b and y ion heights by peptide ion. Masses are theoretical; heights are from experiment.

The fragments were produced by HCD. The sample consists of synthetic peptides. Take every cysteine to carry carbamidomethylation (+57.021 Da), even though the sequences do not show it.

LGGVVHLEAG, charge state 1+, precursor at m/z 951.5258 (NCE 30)
171.113|2 = b2
228.134|4 = b3
327.203|18 = b4
389.203|3 = y4
426.271|10 = b5
526.262|68 = y5
563.330|100 = b6
625.330|13 = y6
676.414|74 = b7
724.399|1 = y7
781.420|3 = y8
805.457|53 = b8
838.442|3 = y9
876.494|30 = b9

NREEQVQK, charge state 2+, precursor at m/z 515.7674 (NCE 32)
147.113|73 = y1
265.122|33 = b4++
271.151|3 = b2
275.171|22 = y2
329.151|18 = b5++
374.240|8 = y3
378.685|12 = b6++
400.194|3 = b3
502.298|3 = y4
529.237|28 = b4
657.295|87 = b5
756.363|100 = b6
760.384|8 = y6
884.422|65 = b7

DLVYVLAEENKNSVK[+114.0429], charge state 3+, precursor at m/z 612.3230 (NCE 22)
229.118|53 = b2
261.156|25 = y1
328.187|24 = b3
360.224|4 = y2
447.256|4 = y3
491.250|5 = b4
531.265|1 = y8++
561.299|1 = y4
566.783|8 = y9++
590.318|5 = b5
623.325|19 = y10++
672.859|26 = y11++
689.394|1 = y5
738.372|3 = b13++
754.391|100 = y12++
774.440|1 = b7
803.925|83 = y13++
932.480|3 = y7
1061.522|5 = y8
1132.559|6 = y9
1245.643|3 = y10

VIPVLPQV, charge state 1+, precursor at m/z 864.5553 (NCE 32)
213.160|6 = b2
246.145|6 = y2
310.213|45 = b3
343.198|100 = y3
409.281|34 = b4
456.282|14 = y4
522.365|8 = b5
652.403|15 = y6

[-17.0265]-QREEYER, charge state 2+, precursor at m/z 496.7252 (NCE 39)
175.119|100 = y1
268.140|30 = b2
304.162|23 = y2
397.183|10 = b3
467.225|47 = y3
526.226|51 = b4
596.267|24 = y4
689.289|27 = b5
725.310|29 = y5
818.332|16 = b6

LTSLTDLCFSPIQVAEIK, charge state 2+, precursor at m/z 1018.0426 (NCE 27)
147.113|7 = y1
215.139|10 = b2
260.197|12 = y2
302.171|12 = b3
389.239|10 = y3
415.255|7 = b4
460.277|25 = y4
516.303|7 = b5
559.345|16 = y5
631.330|23 = b6
687.404|14 = y6
744.414|14 = b7
800.488|1 = y7
867.461|3 = y15++
897.540|61 = y8
904.444|7 = b8
961.501|1 = y17++
984.572|75 = y9
1051.513|5 = b9
1131.641|63 = y10
1138.545|5 = b10
1291.672|100 = y11
1348.682|1 = b12
1404.755|32 = y12
1476.740|2 = b13
1519.782|40 = y13
1575.809|3 = b14
1620.830|32 = y14
1820.946|3 = y16

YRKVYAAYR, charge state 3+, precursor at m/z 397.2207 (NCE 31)
175.119|19 = y1
205.113|2 = y3++
224.637|2 = b3++
240.632|2 = y4++
274.171|13 = b4++
320.172|10 = b2
322.164|5 = y5++
338.182|24 = y2
355.703|5 = b5++
391.221|2 = b6++
409.219|67 = y3
426.740|2 = b7++
448.267|36 = b3
480.257|100 = y4
513.796|3 = y8++
547.335|19 = b4
643.320|41 = y5
710.398|3 = b5
742.388|2 = y6
781.436|2 = b6

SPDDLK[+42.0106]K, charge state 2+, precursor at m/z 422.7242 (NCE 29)
147.113|11 = y1
185.092|14 = b2
300.119|3 = b3
317.218|12 = y2
379.208|100 = y6++
415.146|3 = b4
430.302|10 = y3
545.329|17 = y4
660.356|49 = y5
757.409|10 = y6

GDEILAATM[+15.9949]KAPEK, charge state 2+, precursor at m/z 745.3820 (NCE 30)
147.113|10 = y1
173.056|21 = b2
302.098|82 = b3
415.182|46 = b4
481.752|6 = y9++
528.266|14 = b5
538.294|20 = y10++
572.340|11 = y5
594.836|12 = y11++
599.304|9 = b6
659.358|7 = y12++
670.341|5 = b7
719.376|9 = y6
771.388|1 = b8
820.423|31 = y7
891.460|54 = y8
918.424|1 = b9
962.498|100 = y9
1075.582|66 = y10
1188.666|5 = y11

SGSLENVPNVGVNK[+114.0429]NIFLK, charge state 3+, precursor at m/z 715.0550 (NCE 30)
145.061|7 = b2
147.113|6 = y1
232.093|18 = b3
260.197|5 = y2
345.177|2 = b4
407.265|6 = y3
474.219|4 = b5
495.790|2 = y7++
520.349|1 = y4
545.324|1 = y8++
573.835|2 = y9++
588.262|2 = b6
623.369|4 = y10++
634.392|5 = y5
680.391|4 = y11++
687.331|7 = b7
728.917|100 = y12++
778.451|14 = y13++
835.473|3 = y14++
876.530|4 = y6
898.427|1 = b9
899.994|6 = y15++
956.536|1 = y16++
990.573|10 = y7
1089.641|3 = y8
1146.663|18 = y9
1245.731|4 = y10
1359.774|2 = y11
1456.827|10 = y12

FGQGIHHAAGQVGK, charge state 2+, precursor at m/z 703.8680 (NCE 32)
147.113|42 = y1
204.134|100 = y2
205.097|4 = b2
303.203|48 = y3
333.156|9 = b3
390.177|18 = b4
452.741|26 = y9++
460.230|9 = b9++
488.283|28 = y5
537.794|20 = y11++
552.770|99 = b11++
559.320|31 = y6
601.823|6 = y12++
602.305|32 = b12++
630.357|70 = y7
630.815|46 = b13++
640.320|41 = b6
767.416|81 = y8
777.379|29 = b7
848.416|28 = b8
904.475|76 = y9
919.453|31 = b9
976.475|18 = b10
1074.580|17 = y11
1104.533|53 = b11
1203.602|39 = b12
1260.623|14 = b13

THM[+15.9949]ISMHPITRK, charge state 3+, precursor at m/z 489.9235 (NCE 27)
147.113|6 = y1
239.114|58 = b2
307.703|78 = y5++
376.232|8 = y6++
386.149|8 = b3
404.262|8 = y3
427.686|31 = b7++
485.269|11 = y8++
499.233|6 = b4
517.346|11 = y4
541.811|19 = y9++
586.265|6 = b5
614.398|100 = y5
615.328|75 = y10++
717.306|14 = b6
751.457|6 = y6
854.365|8 = b7

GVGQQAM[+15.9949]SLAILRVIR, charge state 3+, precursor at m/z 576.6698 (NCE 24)
157.097|28 = b2
214.119|6 = b3
342.177|12 = b4
385.274|3 = y6++
420.793|3 = y7++
470.236|7 = b5
477.335|1 = y8++
520.851|12 = y9++
541.273|3 = b6
594.368|25 = y10++
629.887|78 = y11++
693.916|100 = y12++
757.945|15 = y13++
786.456|96 = y14++